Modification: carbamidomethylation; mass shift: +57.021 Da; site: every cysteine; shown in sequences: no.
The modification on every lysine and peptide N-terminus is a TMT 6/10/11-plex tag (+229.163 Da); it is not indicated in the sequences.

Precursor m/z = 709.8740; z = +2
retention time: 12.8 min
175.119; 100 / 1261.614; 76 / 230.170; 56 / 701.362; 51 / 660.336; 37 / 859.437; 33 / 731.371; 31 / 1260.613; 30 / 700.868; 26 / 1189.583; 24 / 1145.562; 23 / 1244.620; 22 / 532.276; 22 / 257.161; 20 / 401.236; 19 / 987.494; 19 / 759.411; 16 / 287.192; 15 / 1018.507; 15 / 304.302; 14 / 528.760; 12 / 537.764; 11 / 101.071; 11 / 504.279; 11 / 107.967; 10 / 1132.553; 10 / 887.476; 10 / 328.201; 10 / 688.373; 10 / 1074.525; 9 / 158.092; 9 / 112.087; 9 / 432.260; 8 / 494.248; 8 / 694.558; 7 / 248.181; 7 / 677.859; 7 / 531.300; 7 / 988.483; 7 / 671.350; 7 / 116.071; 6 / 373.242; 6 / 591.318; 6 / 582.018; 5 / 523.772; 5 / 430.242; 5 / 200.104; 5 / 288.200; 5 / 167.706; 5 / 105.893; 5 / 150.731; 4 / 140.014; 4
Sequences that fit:
- GNMQAQQSAVR: firm
Modified residues: only the fixed ones | Molecular formula: C54[13C]4H100N19[15N]O19S | Precursor error: +2.5 ppm | Bond coverage: 10 of 10 | Neutral mass: 1417.733 Da | Order not shown by the fragments: none
Fragment ions:
101.071 imm. Q
112.087 imm. R-NH3
158.092 y1-NH3
175.119 y1
200.104 int. QA
230.170 tag ion
257.161 y2-NH3
287.192 b1
328.201 y3-NH3
373.242 a2
401.236 b2
432.260 y4
504.279 a3
532.276 b3
660.336 b4
671.350 y6-NH3
688.373 y6
700.868 parent-H2O++
701.362 parent-NH3++
731.371 b5
759.411 y7
859.437 b6
887.476 y8
987.494 b7
1018.507 y9
1074.525 b8
1132.553 y10
1145.562 b9
1244.620 b10

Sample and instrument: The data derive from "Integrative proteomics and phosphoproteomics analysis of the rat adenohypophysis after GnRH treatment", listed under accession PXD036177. Derived from Rattus norvegicus. Sample conditions: material: adenohypophysis; multiplexed conditions: negative control and GnRH (gonadorelin) treated. Digestion enzyme: trypsin. Run on Q Exactive HF, fragmented with HCD.